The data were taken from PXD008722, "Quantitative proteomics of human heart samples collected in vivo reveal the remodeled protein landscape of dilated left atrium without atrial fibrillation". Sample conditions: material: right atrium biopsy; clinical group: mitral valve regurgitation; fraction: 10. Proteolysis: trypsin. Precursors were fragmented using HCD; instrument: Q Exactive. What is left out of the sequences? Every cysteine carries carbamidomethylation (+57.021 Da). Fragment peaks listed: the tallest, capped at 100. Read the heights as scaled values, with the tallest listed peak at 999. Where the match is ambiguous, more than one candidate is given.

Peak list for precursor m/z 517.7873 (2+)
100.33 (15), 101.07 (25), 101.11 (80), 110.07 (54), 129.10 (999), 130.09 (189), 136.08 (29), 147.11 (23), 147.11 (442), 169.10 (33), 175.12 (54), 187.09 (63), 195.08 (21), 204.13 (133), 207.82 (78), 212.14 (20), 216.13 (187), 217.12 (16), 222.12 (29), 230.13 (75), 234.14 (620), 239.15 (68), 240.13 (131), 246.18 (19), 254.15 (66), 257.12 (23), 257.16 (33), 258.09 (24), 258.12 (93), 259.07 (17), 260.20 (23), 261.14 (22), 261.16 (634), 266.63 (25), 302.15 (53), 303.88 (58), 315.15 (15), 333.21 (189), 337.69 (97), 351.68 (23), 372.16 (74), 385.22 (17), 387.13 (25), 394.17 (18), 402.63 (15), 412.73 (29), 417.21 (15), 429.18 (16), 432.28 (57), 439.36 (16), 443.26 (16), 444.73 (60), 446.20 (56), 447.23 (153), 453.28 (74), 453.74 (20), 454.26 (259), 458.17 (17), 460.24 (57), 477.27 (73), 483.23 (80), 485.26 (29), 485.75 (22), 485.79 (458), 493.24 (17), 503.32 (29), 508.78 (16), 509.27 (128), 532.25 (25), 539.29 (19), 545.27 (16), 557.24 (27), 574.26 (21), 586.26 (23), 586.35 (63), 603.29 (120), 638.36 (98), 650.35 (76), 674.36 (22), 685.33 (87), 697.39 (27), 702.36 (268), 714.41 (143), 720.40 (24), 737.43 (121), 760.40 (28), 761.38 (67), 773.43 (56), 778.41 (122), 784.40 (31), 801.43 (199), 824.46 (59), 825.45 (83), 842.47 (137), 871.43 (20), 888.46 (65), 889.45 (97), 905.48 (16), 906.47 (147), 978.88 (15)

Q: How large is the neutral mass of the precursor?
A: Evaluating 2 × (m/z − 1.00728) gives 1033.560 Da.

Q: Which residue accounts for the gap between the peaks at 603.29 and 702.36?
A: Spacing 99.07 -> valine (V), residue mass 99.07.

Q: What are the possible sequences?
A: {"KQQM(ox)AVVSK": 0.99}

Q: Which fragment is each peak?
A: y1-H2O = 129.10; y2 = 234.14; p-CH4SO²⁺ = 485.79; y1 = 147.11; b6 = 702.36; b7 = 801.43; y3 = 333.21; y1-NH3 = 130.09; y2-H2O = 216.13; y8 = 906.47; y7-CH4SO = 714.41; y8-CH4SO = 842.47; b2-NH3 = 240.13; p-NH3²⁺ = 509.27; y7 = 778.41; b7-CH4SO = 737.43; b5 = 603.29; b6-CH4SO = 638.36; y8-NH3 = 889.45; b6-NH3 = 685.33; a1 = 101.11; y6 = 650.35; b2-H2O = 239.15; y7-NH3 = 761.38; b8 = 888.46; y6-CH4SO = 586.35; b8²⁺ = 444.73; b8-CH4SO = 824.46; y4 = 432.28; internal QM(ox)AV = 446.20; a7 = 773.43; b5²⁺ = 302.15; b2 = 257.16; b7-NH3 = 784.40; y5 = 503.32; y7-H2O = 760.40; b4²⁺ = 266.63; immonium Q = 101.07; b4 = 532.25; b6²⁺ = 351.68; internal QQ = 257.12; b5-NH3 = 586.26; a6 = 674.36; y8²⁺ = 453.74; b8-NH3 = 871.43; b5-CH4SO = 539.29; b3 = 385.22; y2-NH3 = 217.12; p-H2O²⁺ = 508.78; internal M(ox)AVV = 417.21

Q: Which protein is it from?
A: Aminomethyltransferase, mitochondrial (AMT, P48728), residues 383 to 391.

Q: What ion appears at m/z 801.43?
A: At m/z 801.43: b7, corresponding to the first 7 residues (KQQMAVV), charge 1+.